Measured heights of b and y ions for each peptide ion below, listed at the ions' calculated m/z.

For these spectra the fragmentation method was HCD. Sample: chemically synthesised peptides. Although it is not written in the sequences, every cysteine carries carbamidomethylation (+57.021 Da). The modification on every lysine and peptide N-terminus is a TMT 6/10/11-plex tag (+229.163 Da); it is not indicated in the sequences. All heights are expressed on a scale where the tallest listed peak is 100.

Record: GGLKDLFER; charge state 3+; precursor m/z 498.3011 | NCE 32
175.119 45 y1+
287.192 2 b1+
304.162 2 y2+
344.213 2 b2+
407.781 5 b4++
451.230 2 y3+
457.297 1 b3+
465.295 100 b5++
518.803 1 y6++
521.837 39 b6++
564.314 42 y4+
595.371 35 b7++
603.856 4 y8++
659.892 67 b8++
679.341 2 y5+

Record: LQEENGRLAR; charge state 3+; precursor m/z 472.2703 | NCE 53
175.119 100 y1+
246.156 36 y2+
258.174 2 y4++
286.685 4 y5++
343.254 90 b1+
343.706 7 y6++
359.240 31 y3+
408.228 2 y7++
471.313 42 b2+
536.778 1 y9++
572.363 11 y5+
600.355 10 b3+
729.398 2 b4+
900.462 1 b6+

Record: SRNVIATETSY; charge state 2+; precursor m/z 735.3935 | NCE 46
182.081 100 y1+
269.113 41 y2+
317.202 14 b1+
400.253 52 b5++
435.772 45 b6++
473.303 20 b2+
486.295 29 b7++
550.817 23 b8++
587.346 36 b3+
686.415 41 b4+
799.499 30 b5+
870.536 20 b6+
971.584 11 b7+
1100.626 11 b8+